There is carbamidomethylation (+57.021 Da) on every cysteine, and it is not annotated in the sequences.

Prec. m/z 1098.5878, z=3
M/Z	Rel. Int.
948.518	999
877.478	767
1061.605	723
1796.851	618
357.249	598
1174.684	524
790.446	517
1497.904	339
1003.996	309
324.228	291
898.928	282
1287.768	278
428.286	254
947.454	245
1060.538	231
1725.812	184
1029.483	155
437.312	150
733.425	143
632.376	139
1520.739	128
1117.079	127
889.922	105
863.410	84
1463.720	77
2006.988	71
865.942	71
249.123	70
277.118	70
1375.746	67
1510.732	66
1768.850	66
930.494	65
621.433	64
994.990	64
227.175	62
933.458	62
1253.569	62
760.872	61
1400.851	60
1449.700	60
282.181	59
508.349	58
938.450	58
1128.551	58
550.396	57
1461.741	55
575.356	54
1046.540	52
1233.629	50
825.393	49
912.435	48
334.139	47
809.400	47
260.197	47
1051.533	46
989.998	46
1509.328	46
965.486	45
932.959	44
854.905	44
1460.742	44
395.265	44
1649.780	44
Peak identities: 260.20 y2, 357.25 y3, 428.29 y4, 575.36 y5, 632.38 y6, 733.43 y7, 790.45 y8, 877.48 y9, 948.52 y10, 1061.61 y11, 1174.68 y12, 1287.77 y13, 1400.85 y14, 1497.90 y15, 1375.75 y26++, 1509.33 y29++, 277.12 b2, 334.14 b3, 1725.81 b15, 863.41 b15++, 1796.85 b16, 898.93 b16++, 947.45 b17++, 2006.99 b18, 1004.00 b18++, 1060.54 b19++, 1117.08 b20++, 889.92 b16-H2O++, 938.45 b17-H2O++, 994.99 b18-H2O++, 1051.53 b19-H2O++, 1460.74 b28-NH3++, 249.12 a2, 1768.85 a16, 227.18 int II, 282.18 int API, 324.23 int PII, 395.27 int APII, 437.31 int PIIL, 550.40 int PIILL, 621.43 int PIILLA
Best candidate: FEGPLGSFFLREESEAPIILLASGTGFAPIK
ID confidence: secure, 99%
Modifications: none | Elemental formula: C155H237N35O44 | Calculated monoisotopic mass: 3292.7384 Da | Mass error: +1.0 ppm | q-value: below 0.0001 | Source protein: 2-Polyprenylphenol hydroxylase (H16_A3024, Q0K7C2) | Organism: Cupriavidus necator | Order not fixed by the main ion series: F1-E2, P4-L5, G6-E15, I30-K31

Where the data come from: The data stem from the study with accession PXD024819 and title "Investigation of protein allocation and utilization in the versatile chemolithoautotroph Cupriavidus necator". The analysed material came from Cupriavidus necator H16. Sample details: strain: H16 (DSM 428); genome: GCA_000009285.2; material: whole cells; setting: chemostat steady state; medium: minimal medium, ammonium limitation (fructose carbon source); dilution rate: 0.20 per hour. Peptides were produced with trypsin as the protease. Fragment spectra were generated by HCD and measured on Q Exactive HF.